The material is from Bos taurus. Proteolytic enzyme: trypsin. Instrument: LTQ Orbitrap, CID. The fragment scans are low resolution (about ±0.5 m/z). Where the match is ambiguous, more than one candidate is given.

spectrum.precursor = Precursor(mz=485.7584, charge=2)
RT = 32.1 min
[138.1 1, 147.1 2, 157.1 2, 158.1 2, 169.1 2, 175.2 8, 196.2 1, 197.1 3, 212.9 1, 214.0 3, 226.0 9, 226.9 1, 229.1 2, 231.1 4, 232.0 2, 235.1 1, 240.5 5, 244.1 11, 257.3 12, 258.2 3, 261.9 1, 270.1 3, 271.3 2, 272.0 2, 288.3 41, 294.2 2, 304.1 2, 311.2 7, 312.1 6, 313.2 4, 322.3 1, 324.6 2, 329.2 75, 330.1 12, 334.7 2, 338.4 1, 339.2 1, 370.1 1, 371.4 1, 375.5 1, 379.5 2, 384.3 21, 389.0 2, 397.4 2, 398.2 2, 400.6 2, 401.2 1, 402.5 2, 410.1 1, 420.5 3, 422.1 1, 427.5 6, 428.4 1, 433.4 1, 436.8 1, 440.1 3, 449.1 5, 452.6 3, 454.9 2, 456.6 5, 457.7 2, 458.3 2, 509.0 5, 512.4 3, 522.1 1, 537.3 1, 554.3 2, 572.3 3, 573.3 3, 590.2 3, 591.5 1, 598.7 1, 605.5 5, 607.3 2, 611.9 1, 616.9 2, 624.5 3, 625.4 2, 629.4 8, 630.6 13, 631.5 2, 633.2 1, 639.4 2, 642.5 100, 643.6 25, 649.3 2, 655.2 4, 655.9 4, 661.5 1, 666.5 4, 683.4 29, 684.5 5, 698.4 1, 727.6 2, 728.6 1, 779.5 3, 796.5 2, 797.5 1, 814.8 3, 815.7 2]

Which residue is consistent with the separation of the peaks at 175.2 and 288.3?
The match is leucine or isoleucine (L/I): gap 113.1, residue mass 113.1.

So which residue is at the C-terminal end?
The residue is arginine (R).

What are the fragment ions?
642.5 (y5); 329.2 (b3); 288.3 (y2); 683.4 (b6); 643.6 (y5 13C); 175.2 (y1); 311.2 (b3-H2O); 684.5 (b6 13C); 624.5 (y5-H2O); 779.5 (b7-NH3); 197.1 (b2-NH3); 554.3 (b5); 158.1 (y1-NH3)

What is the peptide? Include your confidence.
* RGDPQELR, probability 0.99